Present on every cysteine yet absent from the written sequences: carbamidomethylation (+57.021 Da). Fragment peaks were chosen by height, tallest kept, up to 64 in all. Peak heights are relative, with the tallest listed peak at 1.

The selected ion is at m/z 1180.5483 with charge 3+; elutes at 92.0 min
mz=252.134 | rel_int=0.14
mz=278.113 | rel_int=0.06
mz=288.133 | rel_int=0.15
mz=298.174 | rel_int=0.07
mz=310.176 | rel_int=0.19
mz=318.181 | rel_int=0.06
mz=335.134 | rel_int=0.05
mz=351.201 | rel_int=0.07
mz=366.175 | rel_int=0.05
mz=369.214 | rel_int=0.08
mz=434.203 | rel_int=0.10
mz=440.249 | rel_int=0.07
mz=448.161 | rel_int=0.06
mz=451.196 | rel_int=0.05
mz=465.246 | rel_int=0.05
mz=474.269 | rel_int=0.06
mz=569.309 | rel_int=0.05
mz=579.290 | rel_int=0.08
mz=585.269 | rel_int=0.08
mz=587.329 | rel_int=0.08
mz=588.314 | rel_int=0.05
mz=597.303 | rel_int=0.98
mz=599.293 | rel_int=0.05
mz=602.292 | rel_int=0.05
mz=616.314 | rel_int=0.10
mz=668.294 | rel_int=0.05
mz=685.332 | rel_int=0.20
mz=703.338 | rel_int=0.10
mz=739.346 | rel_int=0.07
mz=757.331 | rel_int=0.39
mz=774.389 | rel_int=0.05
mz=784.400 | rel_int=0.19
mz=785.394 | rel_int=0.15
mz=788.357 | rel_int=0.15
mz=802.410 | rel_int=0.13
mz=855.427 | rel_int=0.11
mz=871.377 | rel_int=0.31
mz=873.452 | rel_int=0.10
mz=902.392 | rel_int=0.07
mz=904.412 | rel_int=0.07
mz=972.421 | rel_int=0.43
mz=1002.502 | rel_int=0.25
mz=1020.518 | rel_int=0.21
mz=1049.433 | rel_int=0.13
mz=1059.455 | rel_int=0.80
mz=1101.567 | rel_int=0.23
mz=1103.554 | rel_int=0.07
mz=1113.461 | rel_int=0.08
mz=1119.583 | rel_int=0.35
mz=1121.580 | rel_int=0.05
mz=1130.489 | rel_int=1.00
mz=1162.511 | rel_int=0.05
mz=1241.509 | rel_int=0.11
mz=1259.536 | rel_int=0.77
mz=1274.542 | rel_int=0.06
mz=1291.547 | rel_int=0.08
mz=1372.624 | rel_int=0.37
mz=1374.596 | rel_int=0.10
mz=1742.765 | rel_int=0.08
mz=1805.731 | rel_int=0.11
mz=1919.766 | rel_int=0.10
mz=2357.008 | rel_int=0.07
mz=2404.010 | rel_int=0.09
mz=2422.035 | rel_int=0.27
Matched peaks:
ion	m/z
y2 +YK	310.176
y4 +PW(+3.99)	597.303
y5 +C	757.331
y6 +N	871.377
y7 +T	972.421
y8 +S	1059.455
y9 +A	1130.489
y10 +E	1259.536
y11 +L	1372.624
y15	1805.731
y16 +N	1919.766
y20++	1162.511
b4	434.203
b6 +PA	602.292
b7 +T	703.338
b8 +V	802.410
b9 +A	873.452
b10 +F	1020.518
b11 +V	1119.583
y4-H2O	579.290
y9-NH3	1113.461
y10-H2O	1241.509
y21-NH3	2404.010
b6-NH3	585.269
b7-H2O	685.332
b8-H2O	784.400
b8-NH3	785.394
b9-H2O	855.427
b10-H2O	1002.502
b11-H2O	1101.567
internal YN	278.113
internal PW(+3.99)	288.133
internal PIS	298.174
internal VAF	318.181
internal GYN	335.134
internal PATV	369.214
internal PATVA	440.249
internal PW(+3.99)Y	451.196
Candidates, best first:
1) VGYNPATVAFVPISGFNGDNM(+15.99)LEASTNCPW(+3.99)YK	probable, 85%
Mods: oxidation on M21 and oxidation to kynurenine on W30
Chemical formula: C158H231N39O50S2
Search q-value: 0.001

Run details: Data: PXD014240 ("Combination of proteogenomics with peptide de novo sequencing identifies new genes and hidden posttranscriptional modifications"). Species sampled: Sordaria macrospora. enzyme=trypsin.